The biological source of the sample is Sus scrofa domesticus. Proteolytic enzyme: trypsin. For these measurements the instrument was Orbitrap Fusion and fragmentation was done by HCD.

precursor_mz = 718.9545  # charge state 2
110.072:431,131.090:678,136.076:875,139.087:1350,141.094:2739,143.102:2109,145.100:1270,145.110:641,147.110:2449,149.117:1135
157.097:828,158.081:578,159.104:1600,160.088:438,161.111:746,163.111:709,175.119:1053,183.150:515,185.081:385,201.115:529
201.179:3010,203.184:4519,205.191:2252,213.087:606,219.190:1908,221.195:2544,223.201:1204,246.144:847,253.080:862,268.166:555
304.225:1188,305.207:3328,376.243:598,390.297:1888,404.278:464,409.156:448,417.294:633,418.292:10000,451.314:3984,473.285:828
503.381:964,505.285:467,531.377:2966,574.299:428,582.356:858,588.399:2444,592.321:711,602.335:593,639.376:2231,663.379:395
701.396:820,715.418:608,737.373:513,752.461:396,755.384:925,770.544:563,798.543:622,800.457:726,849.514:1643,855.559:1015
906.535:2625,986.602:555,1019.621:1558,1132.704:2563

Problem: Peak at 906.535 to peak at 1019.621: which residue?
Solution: With a residue mass of 113.084, leucine or isoleucine (L/I) matches the gap of 113.086.

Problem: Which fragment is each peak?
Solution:
mz,ion
451.314,y1+ +K[+304.2054]
582.356,y2+ +M
639.376,y3+ +G
752.461,y4+ +L
849.514,y5+ +P
906.535,y6+ +G
1019.621,y7+ +L
418.292,b1+ +[+304.2054]-L
531.377,b2+ +L
588.399,b3+ +G
798.543,b5+ +PL
855.559,b6+ +G
986.602,b7+ +M
390.297,a1+
503.381,a2+
770.544,a5+
268.166,internal-LGP

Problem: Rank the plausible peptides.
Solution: [+304.2054]-LLGPLGMK[+304.2054] (prob. 0.99)

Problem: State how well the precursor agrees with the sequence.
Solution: The calculated m/z equals 718.9596; accordingly, the error equals -7.1 ppm.